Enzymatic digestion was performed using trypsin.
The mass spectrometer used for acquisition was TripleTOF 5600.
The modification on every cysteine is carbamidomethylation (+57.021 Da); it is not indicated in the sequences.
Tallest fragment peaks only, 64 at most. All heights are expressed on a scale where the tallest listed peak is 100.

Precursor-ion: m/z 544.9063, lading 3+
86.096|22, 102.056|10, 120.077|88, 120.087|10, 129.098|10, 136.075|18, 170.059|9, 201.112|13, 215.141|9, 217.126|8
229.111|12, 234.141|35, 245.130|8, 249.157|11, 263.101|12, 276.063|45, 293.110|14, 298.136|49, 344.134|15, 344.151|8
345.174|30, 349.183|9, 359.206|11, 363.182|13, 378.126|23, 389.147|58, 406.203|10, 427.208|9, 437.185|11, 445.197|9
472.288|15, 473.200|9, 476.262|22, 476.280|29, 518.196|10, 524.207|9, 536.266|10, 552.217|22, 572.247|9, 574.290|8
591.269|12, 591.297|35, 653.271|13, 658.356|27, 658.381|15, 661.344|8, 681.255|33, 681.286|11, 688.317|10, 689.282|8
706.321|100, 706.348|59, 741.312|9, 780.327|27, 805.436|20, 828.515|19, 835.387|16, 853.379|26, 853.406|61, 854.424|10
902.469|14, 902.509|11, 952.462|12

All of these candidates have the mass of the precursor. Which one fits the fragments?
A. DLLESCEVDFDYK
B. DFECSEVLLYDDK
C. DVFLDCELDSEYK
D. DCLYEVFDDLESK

DCLYEVFDDLESK, labeled D. b and y ions matched in the spectrum: 1 for A, 1 for B, 0 for C and 13 for D.

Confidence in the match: very high
Ion assignments:
234.141: y2
363.182: y3
476.280: y4
591.297: y5
706.321: y6
853.406: y7
427.208: y7 2+
952.462: y8
276.063: b2
389.147: b3
552.217: b4
681.255: b5
780.327: b6
345.174: y3-H2O
688.317: y6-H2O
835.387: y7-H2O
263.101: internal-FD
437.185: internal-CLY
86.096: Imm-L/I
102.056: Imm-E
136.075: Imm-Y